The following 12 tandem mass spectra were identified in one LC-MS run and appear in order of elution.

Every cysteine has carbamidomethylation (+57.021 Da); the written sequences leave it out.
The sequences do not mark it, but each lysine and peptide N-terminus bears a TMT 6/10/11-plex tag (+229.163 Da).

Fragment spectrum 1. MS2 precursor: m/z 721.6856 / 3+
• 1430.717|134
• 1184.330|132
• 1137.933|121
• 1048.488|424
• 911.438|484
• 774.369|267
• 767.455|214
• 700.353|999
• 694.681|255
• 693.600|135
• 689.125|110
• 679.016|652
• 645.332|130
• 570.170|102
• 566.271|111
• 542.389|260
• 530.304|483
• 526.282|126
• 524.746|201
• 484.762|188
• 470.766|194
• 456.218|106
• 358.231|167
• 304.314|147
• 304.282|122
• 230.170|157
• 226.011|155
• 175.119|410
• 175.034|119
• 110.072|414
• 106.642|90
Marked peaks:
imm. H	110.07
y1	175.12
intact tag	230.17
b1	358.23
y7(2+)	456.22
b6(2+)	484.76
y8(2+)	524.75
y4	530.30
a3	542.39
y5	645.33
precursor-CH4SO(3+)	700.35
b5-CH4SO	767.46
y6	774.37
y7	911.44
y8	1048.49
Proposed sequence: QLVM[Oxidation]NHM[Oxidation]HHEDQQVR
Confidence in the match: 0.99
Alternatives: nothing close
Modified residues: oxidation on M4 and oxidation on M7
Precursor error: +1.7 ppm
Share of listed intensity explained: 64%
Protein's organism: Rattus norvegicus

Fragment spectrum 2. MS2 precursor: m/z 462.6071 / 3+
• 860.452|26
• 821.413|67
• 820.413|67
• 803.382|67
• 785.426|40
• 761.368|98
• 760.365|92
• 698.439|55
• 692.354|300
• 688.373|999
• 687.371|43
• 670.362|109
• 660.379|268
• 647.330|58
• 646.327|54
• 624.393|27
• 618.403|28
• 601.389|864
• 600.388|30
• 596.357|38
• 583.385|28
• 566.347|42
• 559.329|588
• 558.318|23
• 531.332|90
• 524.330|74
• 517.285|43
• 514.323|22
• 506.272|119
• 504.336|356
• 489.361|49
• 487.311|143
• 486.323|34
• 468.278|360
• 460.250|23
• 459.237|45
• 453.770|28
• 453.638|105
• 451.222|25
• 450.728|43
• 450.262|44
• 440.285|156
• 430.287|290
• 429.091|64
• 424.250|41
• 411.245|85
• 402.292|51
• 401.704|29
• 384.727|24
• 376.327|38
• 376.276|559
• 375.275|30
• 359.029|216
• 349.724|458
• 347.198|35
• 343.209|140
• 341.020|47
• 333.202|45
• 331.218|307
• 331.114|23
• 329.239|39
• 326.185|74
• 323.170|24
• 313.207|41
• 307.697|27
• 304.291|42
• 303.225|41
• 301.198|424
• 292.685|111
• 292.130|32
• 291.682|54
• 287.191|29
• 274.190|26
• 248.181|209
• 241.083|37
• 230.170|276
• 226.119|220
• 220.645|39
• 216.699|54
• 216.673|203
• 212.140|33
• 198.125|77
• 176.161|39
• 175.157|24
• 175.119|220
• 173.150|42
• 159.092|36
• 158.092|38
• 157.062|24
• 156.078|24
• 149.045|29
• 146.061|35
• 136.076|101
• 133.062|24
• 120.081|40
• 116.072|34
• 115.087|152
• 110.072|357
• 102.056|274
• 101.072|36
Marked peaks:
imm. Q	101.07
imm. E	102.06
internal PQ-CO	198.13
internal PQ	226.12
intact tag	230.17
y3-NH3(2+)	292.69
y3(2+)	301.20
a1	303.23
internal PPQ	323.17
b1	331.22
y4(2+)	349.72
y1	376.28
a2	402.29
b2	430.29
y2-H2O	486.32
y2-NH3	487.31
y2	504.34
a3	531.33
b3	559.33
y3	601.39
a4	660.38
b4-H2O	670.36
b4	688.37
y4	698.44
b5	785.43
Proposed sequence: TVEEPPQK
Confidence in the match: 0.99
Alternatives: nothing close
Modified residues: only the fixed ones
Precursor error: +1.9 ppm
Share of listed intensity explained: 56%
Protein's organism: Rattus norvegicus

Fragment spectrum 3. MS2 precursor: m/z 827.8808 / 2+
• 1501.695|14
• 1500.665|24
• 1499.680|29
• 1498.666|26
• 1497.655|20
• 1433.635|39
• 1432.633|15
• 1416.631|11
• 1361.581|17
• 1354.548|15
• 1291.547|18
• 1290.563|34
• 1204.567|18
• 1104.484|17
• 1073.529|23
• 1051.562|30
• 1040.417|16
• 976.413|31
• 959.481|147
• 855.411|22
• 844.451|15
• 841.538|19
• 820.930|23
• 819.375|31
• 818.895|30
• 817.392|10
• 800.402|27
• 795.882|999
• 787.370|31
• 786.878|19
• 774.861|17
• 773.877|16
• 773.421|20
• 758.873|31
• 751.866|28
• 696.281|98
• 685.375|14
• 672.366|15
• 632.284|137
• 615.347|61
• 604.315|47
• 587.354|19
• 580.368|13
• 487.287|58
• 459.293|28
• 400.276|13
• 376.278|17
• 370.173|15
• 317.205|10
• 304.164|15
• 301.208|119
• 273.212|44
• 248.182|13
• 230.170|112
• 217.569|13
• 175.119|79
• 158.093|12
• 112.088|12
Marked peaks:
imm. R-NH3	112.09
y1-NH3	158.09
y1	175.12
intact tag	230.17
a1	273.21
b1	301.21
y2	304.16
a2	459.29
b2	487.29
a3	587.35
b3	615.35
y6-CH4SO	632.28
b4	672.37
y6	696.28
b5	773.42
precursor-CH4SO(2+)	795.88
precursor-NH3(2+)	819.38
b6	844.45
b7	959.48
y10-CH4SO	976.41
y10	1040.42
b9	1073.53
b10	1204.57
y12-CH4SO	1290.56
y12	1354.55
Proposed sequence: AWQGTADGGMM[Oxidation]ER
Confidence in the match: 0.90
Alternatives: AWQGTADGGM[Oxidation]MER 0.10
The site of the modification is ambiguous.
Modified residues: oxidation on M11
Precursor error: +1.7 ppm
Share of listed intensity explained: 76%
Protein's organism: Rattus norvegicus

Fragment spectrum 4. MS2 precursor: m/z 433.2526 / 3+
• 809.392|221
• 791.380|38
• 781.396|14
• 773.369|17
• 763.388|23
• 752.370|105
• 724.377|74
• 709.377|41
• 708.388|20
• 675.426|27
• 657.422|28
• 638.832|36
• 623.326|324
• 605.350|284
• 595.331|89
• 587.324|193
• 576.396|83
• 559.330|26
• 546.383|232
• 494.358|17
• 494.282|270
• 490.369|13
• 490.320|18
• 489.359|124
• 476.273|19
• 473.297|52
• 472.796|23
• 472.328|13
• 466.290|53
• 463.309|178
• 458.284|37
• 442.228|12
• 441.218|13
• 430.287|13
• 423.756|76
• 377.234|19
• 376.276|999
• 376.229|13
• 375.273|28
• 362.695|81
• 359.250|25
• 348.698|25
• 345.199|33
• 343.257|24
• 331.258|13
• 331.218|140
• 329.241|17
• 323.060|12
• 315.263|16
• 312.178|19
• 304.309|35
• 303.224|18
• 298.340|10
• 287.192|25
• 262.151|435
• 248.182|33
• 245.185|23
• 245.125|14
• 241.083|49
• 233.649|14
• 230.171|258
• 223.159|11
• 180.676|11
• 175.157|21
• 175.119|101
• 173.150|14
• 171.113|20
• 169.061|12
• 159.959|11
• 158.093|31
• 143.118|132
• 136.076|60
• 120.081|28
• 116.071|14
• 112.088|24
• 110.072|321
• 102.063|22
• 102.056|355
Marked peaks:
imm. E	102.06
imm. Y	136.08
internal GL-CO	143.12
internal GL	171.11
intact tag	230.17
y2(2+)	245.19
a1	303.22
b1	331.22
y1-NH3	359.25
y1	376.28
a2	466.29
b2-H2O	476.27
y2	489.36
b2	494.28
y3	546.38
a3	595.33
b3	623.33
y4-H2O	657.42
y4	675.43
a4	724.38
b4	752.37
a5	781.40
b5-H2O	791.38
b5	809.39
Proposed sequence: TYEEGLK
Confidence in the match: 0.99
Alternatives: nothing close
Modified residues: only the fixed ones
Precursor error: +2.2 ppm
Share of listed intensity explained: 57%
Protein's organism: Rattus norvegicus

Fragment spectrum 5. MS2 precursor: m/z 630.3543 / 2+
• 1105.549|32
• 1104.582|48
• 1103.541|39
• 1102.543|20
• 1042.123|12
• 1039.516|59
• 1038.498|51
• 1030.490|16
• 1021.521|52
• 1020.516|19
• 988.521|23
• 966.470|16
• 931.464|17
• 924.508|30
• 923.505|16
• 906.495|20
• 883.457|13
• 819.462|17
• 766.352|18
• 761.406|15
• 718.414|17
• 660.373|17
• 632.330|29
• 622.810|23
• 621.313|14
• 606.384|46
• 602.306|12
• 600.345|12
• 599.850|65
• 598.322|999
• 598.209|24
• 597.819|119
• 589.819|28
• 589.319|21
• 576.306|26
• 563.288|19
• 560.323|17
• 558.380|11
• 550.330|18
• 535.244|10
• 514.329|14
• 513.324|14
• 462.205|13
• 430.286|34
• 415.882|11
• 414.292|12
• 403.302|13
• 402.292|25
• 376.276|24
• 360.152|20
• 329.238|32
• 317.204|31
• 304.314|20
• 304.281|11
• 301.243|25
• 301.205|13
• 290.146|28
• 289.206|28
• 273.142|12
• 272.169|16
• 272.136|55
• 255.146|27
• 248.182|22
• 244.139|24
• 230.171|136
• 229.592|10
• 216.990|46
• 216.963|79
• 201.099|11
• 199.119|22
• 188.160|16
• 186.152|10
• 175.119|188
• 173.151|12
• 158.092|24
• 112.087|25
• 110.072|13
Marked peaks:
imm. R-NH3	112.09
y1-NH3	158.09
y1	175.12
intact tag	230.17
y2-NH3	255.15
y2	272.17
a1	301.24
b1	329.24
y5	600.35
b5	761.41
y8	931.46
b7	988.52
Proposed sequence: VAMETINPR
Confidence in the match: 0.90
Alternatives: nothing close
Modified residues: only the fixed ones
Precursor error: +2.7 ppm
Share of listed intensity explained: 17%

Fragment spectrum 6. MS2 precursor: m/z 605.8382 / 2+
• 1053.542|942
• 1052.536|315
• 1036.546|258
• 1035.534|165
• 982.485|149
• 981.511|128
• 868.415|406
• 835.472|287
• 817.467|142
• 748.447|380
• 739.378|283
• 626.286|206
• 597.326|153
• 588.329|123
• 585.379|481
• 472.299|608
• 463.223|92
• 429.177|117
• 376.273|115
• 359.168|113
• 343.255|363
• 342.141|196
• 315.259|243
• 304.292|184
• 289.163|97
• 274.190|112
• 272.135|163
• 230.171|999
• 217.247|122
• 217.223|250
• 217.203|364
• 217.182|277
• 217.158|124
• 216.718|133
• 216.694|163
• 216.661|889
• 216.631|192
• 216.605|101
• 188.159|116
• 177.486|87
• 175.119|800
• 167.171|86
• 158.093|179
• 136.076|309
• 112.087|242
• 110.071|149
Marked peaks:
imm. R-NH3	112.09
imm. Y	136.08
y1-NH3	158.09
y1	175.12
intact tag	230.17
y2-NH3	272.14
y2	289.16
a1	315.26
b1	343.26
y3-NH3	359.17
y4	463.22
b2	472.30
b3	585.38
precursor-NH3(2+)	597.33
y5	626.29
y6	739.38
b4	748.45
b5-H2O	817.47
b5	835.47
y7	868.42
b7	1036.55
Proposed sequence: LELYSSNR
Confidence in the match: 0.99
Alternatives: nothing close
Modified residues: only the fixed ones
Precursor error: +5.1 ppm
Share of listed intensity explained: 55%
Protein's organism: Rattus norvegicus

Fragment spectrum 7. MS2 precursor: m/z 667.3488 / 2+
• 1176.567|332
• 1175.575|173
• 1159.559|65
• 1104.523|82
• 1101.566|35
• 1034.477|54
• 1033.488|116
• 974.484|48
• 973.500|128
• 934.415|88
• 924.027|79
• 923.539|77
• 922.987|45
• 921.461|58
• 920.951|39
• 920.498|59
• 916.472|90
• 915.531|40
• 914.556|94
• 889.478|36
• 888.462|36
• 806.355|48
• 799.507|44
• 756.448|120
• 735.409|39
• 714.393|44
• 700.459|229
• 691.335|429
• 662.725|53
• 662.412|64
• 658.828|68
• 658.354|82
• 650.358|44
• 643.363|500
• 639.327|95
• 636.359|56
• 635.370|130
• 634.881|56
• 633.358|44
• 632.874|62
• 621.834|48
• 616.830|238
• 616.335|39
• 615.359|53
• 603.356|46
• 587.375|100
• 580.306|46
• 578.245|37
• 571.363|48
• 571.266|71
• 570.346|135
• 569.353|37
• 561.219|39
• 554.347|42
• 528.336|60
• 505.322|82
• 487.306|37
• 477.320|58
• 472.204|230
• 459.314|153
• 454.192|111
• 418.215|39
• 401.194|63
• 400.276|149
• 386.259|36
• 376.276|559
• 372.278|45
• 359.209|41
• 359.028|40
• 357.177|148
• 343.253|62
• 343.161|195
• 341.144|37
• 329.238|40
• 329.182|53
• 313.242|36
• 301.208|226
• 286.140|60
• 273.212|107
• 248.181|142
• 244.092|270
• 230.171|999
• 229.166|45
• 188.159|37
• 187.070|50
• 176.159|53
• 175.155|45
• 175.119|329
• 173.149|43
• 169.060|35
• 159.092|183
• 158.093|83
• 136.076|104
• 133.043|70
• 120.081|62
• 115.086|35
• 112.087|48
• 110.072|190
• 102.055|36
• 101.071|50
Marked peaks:
imm. Q	101.07
imm. R-NH3	112.09
imm. C(cam)	133.04
y1-NH3	158.09
imm. W	159.09
y1	175.12
intact tag	230.17
a1	273.21
b1	301.21
internal VQD	343.16
internal QDL	357.18
a2	372.28
b2	400.28
y3-NH3	401.19
y3	418.22
b3	528.34
y4-NH3	561.22
y4	578.25
b4	643.36
precursor-H2O(2+)	658.35
precursor-NH3(2+)	658.83
y5	691.34
b5	756.45
y6	806.36
b6	916.47
y7	934.42
b7	973.50
y8	1033.49
b8	1159.56
Proposed sequence: AVQDLCGWR
Confidence in the match: 0.99
Alternatives: nothing close
Modified residues: only the fixed ones
Precursor error: +1.4 ppm
Share of listed intensity explained: 44%

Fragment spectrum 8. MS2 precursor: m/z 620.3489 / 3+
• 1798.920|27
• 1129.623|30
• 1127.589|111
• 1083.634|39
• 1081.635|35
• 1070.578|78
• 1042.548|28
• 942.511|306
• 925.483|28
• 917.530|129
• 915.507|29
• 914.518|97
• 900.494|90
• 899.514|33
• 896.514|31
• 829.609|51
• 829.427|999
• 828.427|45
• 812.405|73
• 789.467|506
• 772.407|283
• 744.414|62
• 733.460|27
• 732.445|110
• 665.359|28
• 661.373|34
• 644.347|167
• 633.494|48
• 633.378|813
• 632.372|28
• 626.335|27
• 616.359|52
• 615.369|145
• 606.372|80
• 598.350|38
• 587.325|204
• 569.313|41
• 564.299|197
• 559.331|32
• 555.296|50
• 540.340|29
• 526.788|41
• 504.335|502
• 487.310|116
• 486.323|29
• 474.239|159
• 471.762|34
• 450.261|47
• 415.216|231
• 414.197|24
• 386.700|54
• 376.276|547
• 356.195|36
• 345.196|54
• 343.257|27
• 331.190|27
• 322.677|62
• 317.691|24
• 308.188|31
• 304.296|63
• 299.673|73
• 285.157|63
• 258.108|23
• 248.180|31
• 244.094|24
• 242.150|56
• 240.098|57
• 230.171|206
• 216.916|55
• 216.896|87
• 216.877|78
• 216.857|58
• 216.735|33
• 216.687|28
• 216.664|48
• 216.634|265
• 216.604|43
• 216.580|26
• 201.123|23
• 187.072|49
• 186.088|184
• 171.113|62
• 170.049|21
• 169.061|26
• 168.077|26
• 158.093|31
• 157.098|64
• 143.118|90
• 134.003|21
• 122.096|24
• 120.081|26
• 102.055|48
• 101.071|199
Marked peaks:
imm. Q	101.07
imm. E	102.06
internal LG-CO	143.12
internal GV	157.10
internal GQ-CO	158.09
internal LG	171.11
internal GQ	186.09
intact tag	230.17
internal EQ-H2O	240.10
internal LQ	242.15
internal EQ	258.11
internal QGV	285.16
y3-H2O(2+)	308.19
b1	345.20
internal LGQG	356.20
y1	376.28
internal QGVE	414.20
y6-H2O(2+)	450.26
b2	474.24
y2-H2O	486.32
y2-NH3	487.31
y2	504.34
a3	559.33
b3-H2O	569.31
b3	587.33
y3-H2O	615.37
b4-H2O	626.34
y3	633.38
b4	644.35
y4	732.45
a5	744.41
b5	772.41
y5	789.47
b6-NH3	812.41
b6	829.43
y6-H2O	899.51
y6-NH3	900.49
a7	914.52
y6	917.53
b7-NH3	925.48
b7	942.51
b8	1070.58
b9	1127.59
Proposed sequence: DELGQGLQGVEQK
Confidence in the match: 0.99
Alternatives: nothing close
Modified residues: only the fixed ones
Precursor error: +2.5 ppm
Share of listed intensity explained: 73%
Protein's organism: Rattus norvegicus

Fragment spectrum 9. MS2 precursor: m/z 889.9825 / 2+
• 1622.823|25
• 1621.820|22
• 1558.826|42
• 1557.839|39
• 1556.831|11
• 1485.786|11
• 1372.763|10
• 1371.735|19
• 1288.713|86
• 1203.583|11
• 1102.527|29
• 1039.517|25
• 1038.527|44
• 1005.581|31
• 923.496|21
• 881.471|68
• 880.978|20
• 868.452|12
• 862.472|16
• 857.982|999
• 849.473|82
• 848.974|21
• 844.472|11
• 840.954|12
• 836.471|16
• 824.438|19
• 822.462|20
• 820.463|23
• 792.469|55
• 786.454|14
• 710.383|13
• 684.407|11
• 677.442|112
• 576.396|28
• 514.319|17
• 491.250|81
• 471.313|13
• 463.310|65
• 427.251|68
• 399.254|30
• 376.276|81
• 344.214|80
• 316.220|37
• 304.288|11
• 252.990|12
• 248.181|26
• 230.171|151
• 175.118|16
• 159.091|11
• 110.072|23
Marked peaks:
imm. W	159.09
intact tag	230.17
a1	316.22
b1	344.21
y1	376.28
b2-CH4SO	427.25
y2	463.31
b2	491.25
y3	576.40
y4	677.44
b4-CH4SO	710.38
y5	792.47
precursor-CH4SO(2+)	857.98
precursor-H2O(2+)	880.98
precursor-NH3(2+)	881.47
b6-CH4SO	923.50
y7	1005.58
b7-CH4SO	1038.53
b7	1102.53
y9	1288.71
Proposed sequence: NM[Oxidation]PWNVDTLSK
Confidence in the match: 0.99
Alternatives: nothing close
Modified residues: oxidation on M2
Precursor error: +3.7 ppm
Share of listed intensity explained: 77%
Protein's organism: Rattus norvegicus

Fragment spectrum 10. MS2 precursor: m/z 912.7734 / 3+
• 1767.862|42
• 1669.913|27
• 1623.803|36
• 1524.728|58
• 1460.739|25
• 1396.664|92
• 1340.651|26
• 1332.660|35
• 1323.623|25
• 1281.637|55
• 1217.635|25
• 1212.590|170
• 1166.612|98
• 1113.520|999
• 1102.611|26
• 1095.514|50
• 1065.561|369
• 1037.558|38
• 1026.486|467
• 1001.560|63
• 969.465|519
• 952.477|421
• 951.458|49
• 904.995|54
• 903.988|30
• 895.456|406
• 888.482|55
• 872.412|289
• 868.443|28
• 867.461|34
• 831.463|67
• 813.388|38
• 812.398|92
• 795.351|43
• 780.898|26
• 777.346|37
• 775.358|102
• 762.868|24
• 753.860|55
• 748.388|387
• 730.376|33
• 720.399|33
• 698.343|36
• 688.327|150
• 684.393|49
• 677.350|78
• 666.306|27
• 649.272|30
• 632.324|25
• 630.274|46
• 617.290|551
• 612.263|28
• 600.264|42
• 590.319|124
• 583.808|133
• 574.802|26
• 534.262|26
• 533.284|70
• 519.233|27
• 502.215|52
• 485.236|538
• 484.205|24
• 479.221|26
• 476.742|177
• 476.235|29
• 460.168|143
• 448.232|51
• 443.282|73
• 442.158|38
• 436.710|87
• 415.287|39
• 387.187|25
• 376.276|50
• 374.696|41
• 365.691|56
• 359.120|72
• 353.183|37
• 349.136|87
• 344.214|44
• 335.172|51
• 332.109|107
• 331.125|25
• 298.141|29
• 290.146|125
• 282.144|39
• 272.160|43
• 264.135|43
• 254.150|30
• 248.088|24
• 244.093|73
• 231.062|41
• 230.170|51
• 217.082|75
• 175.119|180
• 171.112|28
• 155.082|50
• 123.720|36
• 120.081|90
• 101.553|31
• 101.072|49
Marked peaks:
imm. Q	101.07
imm. F	120.08
internal GP	155.08
internal GL	171.11
y1	175.12
internal TD	217.08
intact tag	230.17
internal DD	231.06
internal DQ	244.09
internal GLT-H2O	254.15
internal PPS-H2O	264.14
internal GLT	272.16
internal PPS	282.14
y2	290.15
internal TDD	332.11
b1	344.21
internal PPSA	353.18
internal DDQ	359.12
internal GLTD	387.19
a2	415.29
y8(2+)	436.71
b2	443.28
internal TDDQ	460.17
y9-H2O(2+)	476.24
y9(2+)	485.24
b3	590.32
y5-NH3	600.26
y5	617.29
b4	677.35
b5-CH4SO	684.39
y6	688.33
b5-H2O	730.38
b5	748.39
y7	775.36
y15-NH3(2+)	777.35
b6-CH4SO	831.46
a6	867.46
y8	872.41
b7-CH4SO	888.48
b6	895.46
y9-H2O	951.46
b7	952.48
y9	969.47
b8-CH4SO	1001.56
y10	1026.49
b8	1065.56
y11-H2O	1095.51
b9-CH4SO	1102.61
y11	1113.52
b9	1166.61
y12	1212.59
b10-CH4SO	1217.64
b10	1281.64
y13-NH3	1323.62
b11-CH4SO	1332.66
y13	1340.65
b11	1396.66
b12	1524.73
b13	1623.80
Proposed sequence: NVM[Oxidation]SAFGLTDDQVSGPPSAPTEDR
Confidence in the match: 0.99
Alternatives: nothing close
Modified residues: oxidation on M3
Precursor error: +2.6 ppm
Share of listed intensity explained: 82%
Protein's organism: Rattus norvegicus

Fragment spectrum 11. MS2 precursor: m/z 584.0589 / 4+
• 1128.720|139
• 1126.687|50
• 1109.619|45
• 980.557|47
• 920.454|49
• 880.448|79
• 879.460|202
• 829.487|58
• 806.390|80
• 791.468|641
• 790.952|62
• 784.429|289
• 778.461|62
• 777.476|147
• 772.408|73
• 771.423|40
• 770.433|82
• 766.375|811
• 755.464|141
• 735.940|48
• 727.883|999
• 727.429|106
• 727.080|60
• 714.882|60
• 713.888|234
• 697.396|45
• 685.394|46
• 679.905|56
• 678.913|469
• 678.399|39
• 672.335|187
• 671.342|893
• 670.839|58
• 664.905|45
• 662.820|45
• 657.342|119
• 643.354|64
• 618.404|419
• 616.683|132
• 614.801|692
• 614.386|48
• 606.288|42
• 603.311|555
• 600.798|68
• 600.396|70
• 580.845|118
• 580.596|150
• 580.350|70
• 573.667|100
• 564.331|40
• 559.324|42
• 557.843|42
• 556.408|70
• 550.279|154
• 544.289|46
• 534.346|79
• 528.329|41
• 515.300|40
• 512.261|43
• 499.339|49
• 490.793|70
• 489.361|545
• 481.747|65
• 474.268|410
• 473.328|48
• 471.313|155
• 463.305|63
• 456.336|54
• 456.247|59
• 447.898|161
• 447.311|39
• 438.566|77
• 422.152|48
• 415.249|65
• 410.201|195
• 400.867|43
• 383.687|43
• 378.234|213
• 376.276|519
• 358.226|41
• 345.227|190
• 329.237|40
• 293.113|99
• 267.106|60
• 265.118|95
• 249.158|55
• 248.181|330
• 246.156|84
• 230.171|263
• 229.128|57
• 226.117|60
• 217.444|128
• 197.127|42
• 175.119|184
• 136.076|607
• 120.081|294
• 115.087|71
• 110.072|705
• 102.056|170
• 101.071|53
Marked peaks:
imm. E	102.06
imm. H	110.07
imm. F	120.08
imm. Y	136.08
y1	175.12
y2-NH3	229.13
intact tag	230.17
y2	246.16
internal YE-CO	265.12
internal YE	293.11
y3	345.23
y6(2+)	383.69
b8(3+)	410.20
b2	415.25
b9(3+)	447.90
y4	474.27
b6(2+)	481.75
b3	544.29
b7(2+)	550.28
y5	603.31
b8-NH3(2+)	606.29
b8(2+)	614.80
b9(2+)	671.34
b10(2+)	727.88
y6	766.38
b11(2+)	784.43
b5	806.39
y7	879.46
Proposed sequence: NAEFDRHELLIYEEVAR
Confidence in the match: 0.99
Alternatives: nothing close
Modified residues: only the fixed ones
Precursor error: +2.2 ppm
Share of listed intensity explained: 52%
Protein's organism: Rattus norvegicus

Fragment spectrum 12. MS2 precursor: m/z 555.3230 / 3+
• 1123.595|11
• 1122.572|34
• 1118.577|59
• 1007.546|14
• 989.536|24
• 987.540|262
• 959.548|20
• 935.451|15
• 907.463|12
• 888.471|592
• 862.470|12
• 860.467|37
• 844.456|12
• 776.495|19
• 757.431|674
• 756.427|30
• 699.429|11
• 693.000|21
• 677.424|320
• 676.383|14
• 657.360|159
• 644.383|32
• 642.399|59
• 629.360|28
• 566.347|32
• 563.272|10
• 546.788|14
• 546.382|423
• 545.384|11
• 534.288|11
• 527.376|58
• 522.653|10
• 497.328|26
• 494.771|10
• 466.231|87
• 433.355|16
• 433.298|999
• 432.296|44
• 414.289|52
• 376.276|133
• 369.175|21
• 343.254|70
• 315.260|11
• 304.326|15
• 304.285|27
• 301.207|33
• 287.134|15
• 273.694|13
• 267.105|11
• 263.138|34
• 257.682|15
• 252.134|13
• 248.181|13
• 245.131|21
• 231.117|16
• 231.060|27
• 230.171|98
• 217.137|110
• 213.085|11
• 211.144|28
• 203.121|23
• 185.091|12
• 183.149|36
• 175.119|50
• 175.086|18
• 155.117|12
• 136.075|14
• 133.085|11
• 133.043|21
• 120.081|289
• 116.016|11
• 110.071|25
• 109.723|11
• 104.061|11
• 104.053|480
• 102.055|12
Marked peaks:
imm. M	104.05
internal MV-CO	203.12
internal ML-CO	217.14
intact tag	230.17
internal DD	231.06
internal MV	231.12
internal ML	245.13
y3(2+)	273.69
b1	301.21
y1	376.28
b2	414.29
y2	433.30
b3	527.38
y3	546.38
b4	642.40
y4	677.42
b5	757.43
y5	776.50
b6	888.47
a7	959.55
b7	987.54
b8	1118.58
Proposed sequence: AILDDMVMLGK
Confidence in the match: 0.99
Alternatives: nothing close
Modified residues: only the fixed ones
Precursor error: +1.0 ppm
Share of listed intensity explained: 74%
Protein's organism: Rattus norvegicus

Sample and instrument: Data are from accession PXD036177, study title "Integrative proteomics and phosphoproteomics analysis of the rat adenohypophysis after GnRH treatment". The specimen is from Rattus norvegicus. The protease here was trypsin. Instrument: Q Exactive HF (fragmentation by HCD).